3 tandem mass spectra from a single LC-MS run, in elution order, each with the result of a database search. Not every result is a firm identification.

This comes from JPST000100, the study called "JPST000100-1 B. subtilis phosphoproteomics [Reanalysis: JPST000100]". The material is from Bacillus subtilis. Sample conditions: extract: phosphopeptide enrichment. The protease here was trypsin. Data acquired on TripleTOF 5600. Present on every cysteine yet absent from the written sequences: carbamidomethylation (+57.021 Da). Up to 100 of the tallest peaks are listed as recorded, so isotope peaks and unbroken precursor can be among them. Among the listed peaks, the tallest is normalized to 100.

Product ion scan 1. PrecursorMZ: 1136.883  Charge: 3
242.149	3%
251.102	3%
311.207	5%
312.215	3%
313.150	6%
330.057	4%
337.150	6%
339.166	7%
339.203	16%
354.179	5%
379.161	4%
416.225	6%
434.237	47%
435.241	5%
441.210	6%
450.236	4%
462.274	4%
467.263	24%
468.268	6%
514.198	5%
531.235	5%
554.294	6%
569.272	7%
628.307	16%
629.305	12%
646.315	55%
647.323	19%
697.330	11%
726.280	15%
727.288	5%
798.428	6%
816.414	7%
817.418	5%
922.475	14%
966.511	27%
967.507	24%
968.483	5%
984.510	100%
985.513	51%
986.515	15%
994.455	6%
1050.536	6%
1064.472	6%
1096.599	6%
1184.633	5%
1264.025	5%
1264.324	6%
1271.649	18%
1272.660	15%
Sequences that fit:
1. SYQPQSQQQSVQPQLQS[Phospho]ISSLPAGIPDGTTR picked at isotope +2 | 30%
2. SYQPQS[Phospho]QQQSVQPQLQSISSLPAGIPDGTTR picked at isotope +2 | 30%
3. SYQPQSQQQS[Phospho]VQPQLQSISSLPAGIPDGTTR picked at isotope +2 | 20%
Positional isomers that this scan does not fully resolve.
Assigned peaks for the first candidate: 242.149 internal QL, 251.102 b2, 313.150 internal PQS, 339.203 internal PQL, 354.179 internal QPQ, 379.161 b3, 416.225 y4-H2O, 434.237 y4, 435.241 y4+i, 441.210 internal QPQS, 467.263 internal QPQL, 468.268 internal QPQL+i, 569.272 internal PQSQQ, 628.307 y6-H2O, 629.305 y6-H2O+i, 646.315 y6, 647.323 y6+i, 697.330 internal PQSQQQ, 816.414 y8, 817.418 y8+i, 966.511 y10-H2O, 967.507 y10-H2O+i, 984.510 y10, 985.513 y10+i, 986.515 y10+2i, 1184.633 y12, 1271.649 y13, 1272.660 y13+i

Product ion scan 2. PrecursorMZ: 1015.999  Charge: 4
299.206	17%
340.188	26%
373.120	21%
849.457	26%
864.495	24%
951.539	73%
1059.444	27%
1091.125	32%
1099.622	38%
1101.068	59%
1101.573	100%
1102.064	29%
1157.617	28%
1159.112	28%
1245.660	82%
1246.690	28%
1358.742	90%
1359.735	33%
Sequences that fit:
1. GVQGM[Oxidation]GTNEDDFVEHLISTSTHDTILFFSNKGKVYR picked at isotope +2 | 55%
Assigned peaks: 864.495 y7, 951.539 y8, 1101.068 y19^2, 1101.573 y19^2+i, 1157.617 y20^2, 1245.660 y10, 1358.742 y11, 1359.735 y11+i

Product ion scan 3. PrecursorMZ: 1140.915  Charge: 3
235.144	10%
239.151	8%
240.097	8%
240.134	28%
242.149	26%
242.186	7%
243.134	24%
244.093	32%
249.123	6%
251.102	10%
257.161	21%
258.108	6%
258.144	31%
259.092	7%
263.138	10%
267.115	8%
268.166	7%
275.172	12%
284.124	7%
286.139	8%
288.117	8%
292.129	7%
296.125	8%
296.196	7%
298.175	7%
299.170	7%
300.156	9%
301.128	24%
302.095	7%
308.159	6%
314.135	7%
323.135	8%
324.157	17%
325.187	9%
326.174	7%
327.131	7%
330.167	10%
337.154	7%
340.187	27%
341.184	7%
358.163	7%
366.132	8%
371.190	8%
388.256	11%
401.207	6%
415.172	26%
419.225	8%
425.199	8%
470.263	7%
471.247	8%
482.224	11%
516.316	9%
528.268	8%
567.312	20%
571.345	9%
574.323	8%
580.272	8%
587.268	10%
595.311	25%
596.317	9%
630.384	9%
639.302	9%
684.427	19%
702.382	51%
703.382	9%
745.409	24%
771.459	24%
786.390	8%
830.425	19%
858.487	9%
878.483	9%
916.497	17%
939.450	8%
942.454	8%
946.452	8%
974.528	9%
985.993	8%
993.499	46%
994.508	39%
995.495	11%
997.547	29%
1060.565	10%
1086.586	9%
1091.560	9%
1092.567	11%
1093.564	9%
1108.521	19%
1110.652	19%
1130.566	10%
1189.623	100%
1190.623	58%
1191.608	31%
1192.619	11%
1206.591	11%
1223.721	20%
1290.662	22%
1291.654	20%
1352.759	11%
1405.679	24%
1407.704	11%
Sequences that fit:
1. KLTDIISPELIEPNLSGET[Phospho]SDDIIDELIQK picked at isotope +2 | 50%
2. KLTDIISPELIEPNLSGETS[Phospho]DDIIDELIQK picked at isotope +2 | 25%
3. KLTDIISPELIEPNLS[Phospho]GETSDDIIDELIQK picked at isotope +2 | 20%
Positional isomers that this scan does not fully resolve.
Assigned peaks for the first candidate: 242.186 b2, 257.161 y2-H2O, 258.144 y2-NH3, 275.172 y2, 388.256 y3, 571.345 b5, 630.384 y5, 684.427 b6, 745.409 y6, 771.459 b7, 858.487 y7, 997.547 b9, 1060.565 b20-H3PO4^2, 1086.586 y9, 1110.652 b10, 1223.721 b11, 1352.759 b12